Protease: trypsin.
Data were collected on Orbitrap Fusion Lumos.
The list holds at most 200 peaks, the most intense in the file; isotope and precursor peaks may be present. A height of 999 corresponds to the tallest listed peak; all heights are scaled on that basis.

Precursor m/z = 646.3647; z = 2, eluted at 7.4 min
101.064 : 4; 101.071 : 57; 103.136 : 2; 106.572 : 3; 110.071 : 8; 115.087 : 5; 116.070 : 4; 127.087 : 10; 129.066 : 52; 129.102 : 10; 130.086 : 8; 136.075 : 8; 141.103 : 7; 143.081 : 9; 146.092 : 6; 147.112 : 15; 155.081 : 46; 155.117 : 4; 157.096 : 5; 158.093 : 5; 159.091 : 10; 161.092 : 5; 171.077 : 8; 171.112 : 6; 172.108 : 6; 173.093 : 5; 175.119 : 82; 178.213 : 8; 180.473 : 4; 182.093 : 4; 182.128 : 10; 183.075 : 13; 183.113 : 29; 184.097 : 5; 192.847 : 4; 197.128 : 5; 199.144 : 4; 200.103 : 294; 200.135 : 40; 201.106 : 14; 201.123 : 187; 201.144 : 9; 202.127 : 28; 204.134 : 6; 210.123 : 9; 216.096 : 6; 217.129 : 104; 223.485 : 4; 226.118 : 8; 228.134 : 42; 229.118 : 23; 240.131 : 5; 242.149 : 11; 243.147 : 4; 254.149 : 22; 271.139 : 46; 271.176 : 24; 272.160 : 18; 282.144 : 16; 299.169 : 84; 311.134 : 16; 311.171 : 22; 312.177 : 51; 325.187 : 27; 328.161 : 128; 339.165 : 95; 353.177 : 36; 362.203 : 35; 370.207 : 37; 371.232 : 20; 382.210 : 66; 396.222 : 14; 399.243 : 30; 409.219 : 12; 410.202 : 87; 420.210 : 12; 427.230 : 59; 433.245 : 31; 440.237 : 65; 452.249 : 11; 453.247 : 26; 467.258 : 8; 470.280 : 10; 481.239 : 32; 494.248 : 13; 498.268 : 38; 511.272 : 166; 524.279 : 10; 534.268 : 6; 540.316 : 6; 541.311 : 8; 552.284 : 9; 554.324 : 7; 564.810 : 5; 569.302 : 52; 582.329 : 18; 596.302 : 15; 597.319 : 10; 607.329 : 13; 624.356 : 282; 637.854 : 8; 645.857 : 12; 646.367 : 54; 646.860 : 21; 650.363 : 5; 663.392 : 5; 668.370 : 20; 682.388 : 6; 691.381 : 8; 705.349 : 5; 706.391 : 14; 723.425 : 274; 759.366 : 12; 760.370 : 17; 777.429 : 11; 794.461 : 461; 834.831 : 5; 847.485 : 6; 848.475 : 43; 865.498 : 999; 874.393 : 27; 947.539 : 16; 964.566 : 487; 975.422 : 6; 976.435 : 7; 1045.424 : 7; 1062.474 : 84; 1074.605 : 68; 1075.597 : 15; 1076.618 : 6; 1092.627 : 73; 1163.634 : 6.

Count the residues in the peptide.
13 amino acid residues.

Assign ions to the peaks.
a2	101.071
H immonium	110.071
internal AA-28	115.087
b2	129.066
internal AA	143.081
y1-17	158.093
internal VA	171.112
a3	172.108
y1	175.119
b3-18	182.093
b3	200.103
b3 13C	201.106
internal QV	228.134
internal VAA	242.149
internal AAQ	271.139
internal AQV	299.169
b4-17	311.134
y2	312.177
b4	328.161
internal AAQV	370.207
b5-18	409.219
b5-17	410.202
b5	427.230
y3	440.237
b6-17	481.239
y4-17	494.248
b6	498.268
y4	511.272
a7	541.311
b7	569.302
y11^2	582.329
y5-17	607.329
y5	624.356
prec-17^2	637.854
prec^2	646.367
b8-18	650.363
b8	668.370
y6-17	706.391
y6	723.425
y7-17	777.429
y7	794.461
y8-17	848.475
y8	865.498
y9-17	947.539
y9	964.566
y10	1092.627

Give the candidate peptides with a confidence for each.
GAAQVAAVLAQHR (0.99)